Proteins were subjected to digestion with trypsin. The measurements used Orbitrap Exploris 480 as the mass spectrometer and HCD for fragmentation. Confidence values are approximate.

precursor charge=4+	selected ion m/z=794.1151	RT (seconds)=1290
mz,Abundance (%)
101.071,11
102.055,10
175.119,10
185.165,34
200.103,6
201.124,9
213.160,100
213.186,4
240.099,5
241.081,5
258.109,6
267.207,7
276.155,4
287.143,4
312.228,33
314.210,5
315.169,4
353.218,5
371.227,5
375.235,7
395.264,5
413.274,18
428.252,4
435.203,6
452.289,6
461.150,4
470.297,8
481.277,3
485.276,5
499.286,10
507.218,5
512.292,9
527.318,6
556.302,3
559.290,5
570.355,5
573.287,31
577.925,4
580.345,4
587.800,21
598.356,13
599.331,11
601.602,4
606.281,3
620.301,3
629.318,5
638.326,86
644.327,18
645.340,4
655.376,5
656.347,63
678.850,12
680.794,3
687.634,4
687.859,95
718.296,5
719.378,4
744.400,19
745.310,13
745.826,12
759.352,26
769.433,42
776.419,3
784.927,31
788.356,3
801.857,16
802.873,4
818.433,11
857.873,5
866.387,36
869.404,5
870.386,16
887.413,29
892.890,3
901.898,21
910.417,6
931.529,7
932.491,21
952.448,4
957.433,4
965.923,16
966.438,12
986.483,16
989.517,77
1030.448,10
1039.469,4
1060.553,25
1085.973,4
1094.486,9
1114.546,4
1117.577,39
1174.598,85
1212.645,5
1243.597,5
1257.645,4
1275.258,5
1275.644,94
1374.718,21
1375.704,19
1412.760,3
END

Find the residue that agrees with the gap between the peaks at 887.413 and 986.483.
The match is valine (V): gap 99.070, residue mass 99.068.

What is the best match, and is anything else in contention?
SDEEKEKNAEAEELEAQEQVQDAPAEEK (confidence 99%)

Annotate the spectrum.
276.155,y2
573.287,y5
287.143,y5²⁺
644.327,y6
759.352,y7
887.413,y8
986.483,y9
1114.546,y10
1243.597,y11
461.150,b4
718.296,b6
680.794,b12²⁺
745.310,b13²⁺
801.857,b14²⁺
866.387,b15²⁺
577.925,b15³⁺
901.898,b16²⁺
601.602,b16³⁺
965.923,b17²⁺
1030.448,b18²⁺
1094.486,b19²⁺
869.404,y8-H2O
870.386,y8-NH3
435.203,y8-H2O²⁺
857.873,b15-NH3²⁺
892.890,b16-H2O²⁺
957.433,b17-NH3²⁺
1085.973,b19-NH3²⁺
101.071,imm Q
102.055,imm E
Likely co-fragmented peptide: VLVTGGAGYIGSHTVR/2 at m/z 793.94, with y1 175.119, b2 213.160, b3 312.228, y3 375.235, b4 413.274, b5 470.297, y4 512.292, b6 527.318, b7 598.356, b8 655.376, y6 656.347, y7 769.433, b10 931.529, y8 932.491, y9 989.517, y10 1060.553, y11 1117.577, y12 1174.598, b13 1212.645, y13 1275.644, y14 1374.718, b15 1412.760